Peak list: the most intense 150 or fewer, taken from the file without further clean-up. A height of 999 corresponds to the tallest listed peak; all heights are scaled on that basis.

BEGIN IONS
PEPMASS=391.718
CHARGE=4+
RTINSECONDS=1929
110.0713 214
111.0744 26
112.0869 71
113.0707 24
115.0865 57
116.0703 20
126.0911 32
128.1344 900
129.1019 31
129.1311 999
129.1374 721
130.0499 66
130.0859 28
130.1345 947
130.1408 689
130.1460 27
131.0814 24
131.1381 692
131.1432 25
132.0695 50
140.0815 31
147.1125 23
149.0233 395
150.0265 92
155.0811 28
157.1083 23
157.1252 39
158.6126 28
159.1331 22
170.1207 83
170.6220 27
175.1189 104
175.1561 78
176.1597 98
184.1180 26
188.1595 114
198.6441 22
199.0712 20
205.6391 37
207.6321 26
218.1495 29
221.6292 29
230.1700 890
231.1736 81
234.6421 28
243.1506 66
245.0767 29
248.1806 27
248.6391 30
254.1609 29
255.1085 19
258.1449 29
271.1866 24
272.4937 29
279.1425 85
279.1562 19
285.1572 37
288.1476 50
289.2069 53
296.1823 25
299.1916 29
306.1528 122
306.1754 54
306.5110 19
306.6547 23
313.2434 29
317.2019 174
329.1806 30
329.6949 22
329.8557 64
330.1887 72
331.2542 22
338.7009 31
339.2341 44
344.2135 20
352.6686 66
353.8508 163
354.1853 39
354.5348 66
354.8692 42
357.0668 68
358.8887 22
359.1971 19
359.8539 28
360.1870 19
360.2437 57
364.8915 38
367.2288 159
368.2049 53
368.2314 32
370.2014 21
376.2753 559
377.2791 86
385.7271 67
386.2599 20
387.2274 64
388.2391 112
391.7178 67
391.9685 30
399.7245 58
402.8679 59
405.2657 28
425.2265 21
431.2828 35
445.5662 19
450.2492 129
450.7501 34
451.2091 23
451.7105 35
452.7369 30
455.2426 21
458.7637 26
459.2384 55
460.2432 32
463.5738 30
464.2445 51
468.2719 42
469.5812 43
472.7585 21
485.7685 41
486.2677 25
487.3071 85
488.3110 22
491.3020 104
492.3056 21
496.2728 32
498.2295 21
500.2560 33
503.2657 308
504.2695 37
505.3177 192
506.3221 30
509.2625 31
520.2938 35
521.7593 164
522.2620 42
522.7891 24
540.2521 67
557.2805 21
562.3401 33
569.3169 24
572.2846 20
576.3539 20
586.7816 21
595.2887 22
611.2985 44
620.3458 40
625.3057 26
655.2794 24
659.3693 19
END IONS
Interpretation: [TMT6plex]-SADRREDEK[TMT6plex], probability 99%
Bond coverage: 8 of 8 | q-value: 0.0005 | Source protein: Sphingosine-1-phosphate phosphatase 1 (SGPP1, Q9BX95) | Residues: 36-44 | Measured neutral mass: 1562.843 Da | Order not shown by the fragments: none
Peak labels: 112.0869 Imm-R-NH3, 128.1344 reporter ion, 129.1311 reporter ion, 129.1374 reporter ion, 130.1345 reporter ion, 130.1408 reporter ion, 130.1460 reporter ion, 131.1381 reporter ion, 131.1432 reporter ion, 230.1700 cleaved tag, 231.1736 cleaved tag M+1, 272.4937 b5+++, 289.2069 a1+, 317.2019 b1+, 330.1887 b4++, 353.8508 b7+++, 354.1853 b7+++ M+1, 354.5348 y6+++, 354.8692 y6+++ M+1, 360.2437 a2+, 376.2753 y1+, 377.2791 y1+ M+1, 388.2391 b2+, 391.7178 parent++++, 391.9685 parent++++ M+1, 399.7245 b5-NH3++, 464.2445 b6-NH3++, 472.7585 b6++, 487.3071 y2-H2O+, 488.3110 y2-H2O+ M+1, 503.2657 b3+, 504.2695 b3+ M+1, 505.3177 y2+, 506.3221 y2+ M+1, 521.7593 b7-NH3++, 522.2620 b7-NH3++ M+1, 522.7891 y6-NH3++, 557.2805 DRRE internal, 620.3458 y3+, 659.3693 b4+

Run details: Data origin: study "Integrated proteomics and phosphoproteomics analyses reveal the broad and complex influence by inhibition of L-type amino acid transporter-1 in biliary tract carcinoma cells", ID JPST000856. This one is from Homo sapiens. Sample details: strain: KKU-213; material: biliary tract cancer cells; extract: whole proteome. Cleaved with trypsin. The measurements were made on Q Exactive.